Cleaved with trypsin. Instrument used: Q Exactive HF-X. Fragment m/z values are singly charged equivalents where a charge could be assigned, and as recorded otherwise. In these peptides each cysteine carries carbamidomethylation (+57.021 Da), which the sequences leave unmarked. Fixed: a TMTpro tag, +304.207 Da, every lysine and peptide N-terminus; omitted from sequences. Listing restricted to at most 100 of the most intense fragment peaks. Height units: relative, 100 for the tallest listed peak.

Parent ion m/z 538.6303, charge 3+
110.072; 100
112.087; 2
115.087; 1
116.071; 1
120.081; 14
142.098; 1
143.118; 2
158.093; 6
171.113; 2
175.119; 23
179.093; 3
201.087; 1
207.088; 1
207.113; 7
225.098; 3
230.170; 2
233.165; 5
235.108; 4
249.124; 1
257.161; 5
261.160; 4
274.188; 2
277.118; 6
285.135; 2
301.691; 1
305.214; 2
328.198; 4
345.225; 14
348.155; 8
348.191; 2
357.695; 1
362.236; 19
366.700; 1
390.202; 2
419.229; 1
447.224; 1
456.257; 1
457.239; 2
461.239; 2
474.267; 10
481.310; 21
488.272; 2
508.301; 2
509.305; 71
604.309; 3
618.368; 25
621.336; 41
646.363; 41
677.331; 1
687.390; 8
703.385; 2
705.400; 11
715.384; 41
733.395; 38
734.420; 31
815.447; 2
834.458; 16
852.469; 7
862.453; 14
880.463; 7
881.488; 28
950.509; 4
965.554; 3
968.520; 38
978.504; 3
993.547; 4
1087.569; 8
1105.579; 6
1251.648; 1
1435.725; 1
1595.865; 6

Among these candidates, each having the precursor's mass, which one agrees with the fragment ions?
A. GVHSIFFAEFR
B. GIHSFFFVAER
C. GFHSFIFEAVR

Which one? C, GFHSFIFEAVR. b and y ions matched in the spectrum: 2 for A, 5 for B and 15 for C.

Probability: 99%
Fragment ions: H immonium at 110.072, R-NH3 immonium at 112.087, F immonium at 120.081, int AV-CO at 143.118, y1-NH3 at 158.093, int AV at 171.113, y1 at 175.119, int EA at 201.087, int HS-H2O at 207.088, int SF-CO at 207.113, int HS at 225.098, int FI-CO at 233.165, int SF at 235.108, int FE-CO at 249.124, y2-NH3 at 257.161, int FI at 261.160, y2 at 274.188, int FE at 277.118, int FH at 285.135, tag ion at 305.214, y3-NH3 at 328.198, y3 at 345.225, int FEA at 348.155, int SFI at 348.191, b1 at 362.236, int IFE at 390.202, int FEAV at 447.224, y4-H2O at 456.257, y4-NH3 at 457.239, int IFEA at 461.239, y4 at 474.267, a2 at 481.310, b6-H2O²⁺ at 488.272, b2 at 509.305, y5-NH3 at 604.309, a3 at 618.368, y5 at 621.336, b3 at 646.363, a4 at 705.400, b4-H2O at 715.384, b4 at 733.395, y6 at 734.420, a5 at 852.469, b5-H2O at 862.453, b5 at 880.463, y7 at 881.488, y8-H2O at 950.509, a6 at 965.554, y8 at 968.520, b6 at 993.547, y9-H2O at 1087.569, y9 at 1105.579, b8-H2O at 1251.648